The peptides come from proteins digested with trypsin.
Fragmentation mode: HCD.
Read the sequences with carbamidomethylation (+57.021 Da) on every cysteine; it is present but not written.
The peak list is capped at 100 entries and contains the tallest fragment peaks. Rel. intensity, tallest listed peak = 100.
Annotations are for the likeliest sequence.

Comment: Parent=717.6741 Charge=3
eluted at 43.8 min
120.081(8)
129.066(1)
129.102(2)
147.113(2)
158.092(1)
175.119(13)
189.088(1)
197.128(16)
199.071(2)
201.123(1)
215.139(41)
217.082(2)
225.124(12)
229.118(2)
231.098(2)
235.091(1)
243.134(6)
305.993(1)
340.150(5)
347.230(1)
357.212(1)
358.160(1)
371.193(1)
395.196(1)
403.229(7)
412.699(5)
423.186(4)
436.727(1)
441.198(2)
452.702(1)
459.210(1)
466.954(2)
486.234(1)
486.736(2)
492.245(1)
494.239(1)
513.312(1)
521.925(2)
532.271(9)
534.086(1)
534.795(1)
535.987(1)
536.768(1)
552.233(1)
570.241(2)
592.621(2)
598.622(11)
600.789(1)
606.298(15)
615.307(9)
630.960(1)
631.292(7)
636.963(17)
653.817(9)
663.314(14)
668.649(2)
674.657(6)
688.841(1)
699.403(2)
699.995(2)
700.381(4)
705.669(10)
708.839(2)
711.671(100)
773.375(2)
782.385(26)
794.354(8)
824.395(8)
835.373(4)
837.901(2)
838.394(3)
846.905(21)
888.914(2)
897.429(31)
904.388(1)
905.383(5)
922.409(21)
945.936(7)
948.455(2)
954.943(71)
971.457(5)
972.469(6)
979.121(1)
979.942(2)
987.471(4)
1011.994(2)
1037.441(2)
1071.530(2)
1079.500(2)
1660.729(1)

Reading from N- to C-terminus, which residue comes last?
R = arginine.

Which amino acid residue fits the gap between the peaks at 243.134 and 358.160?
gap=115.026; residue=aspartate (D); residue mass=115.027

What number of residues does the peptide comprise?
It has 17 residues.

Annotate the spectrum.
175.12 y1, 403.23 y3, 532.27 y4, 663.31 y5, 794.35 y6, 922.41 y7, 1037.44 y8, 653.82 y10²⁺, 782.39 y12²⁺, 846.91 y13²⁺, 897.43 y14²⁺, 598.62 y14³⁺, 954.94 y15²⁺, 636.96 y15³⁺, 674.66 y16³⁺, 243.13 b2, 358.16 b3, 459.21 b4, 615.31 b10²⁺, 158.09 y1-NH3, 905.38 y7-NH3, 452.70 y7-H2O²⁺, 773.38 y12-H2O²⁺, 837.90 y13-H2O²⁺, 838.39 y13-NH3²⁺, 888.91 y14-NH3²⁺, 945.94 y15-H2O²⁺, 225.12 b2-H2O, 340.15 b3-H2O, 441.20 b4-H2O, 570.24 b5-H2O, 492.25 b8-H2O²⁺, 606.30 b10-H2O²⁺, 979.94 b16-H2O²⁺, 215.14 a2, 711.67 precursor-H2O³⁺, 189.09 int(DT-CO), 199.07 int(DT-H2O), 201.12 int(LD-CO), 217.08 int(DT), 229.12 int(LD), 231.10 int(TE), 513.31 int(KRLD)

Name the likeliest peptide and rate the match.
ELDTEEKRLDQMMEVER (99%)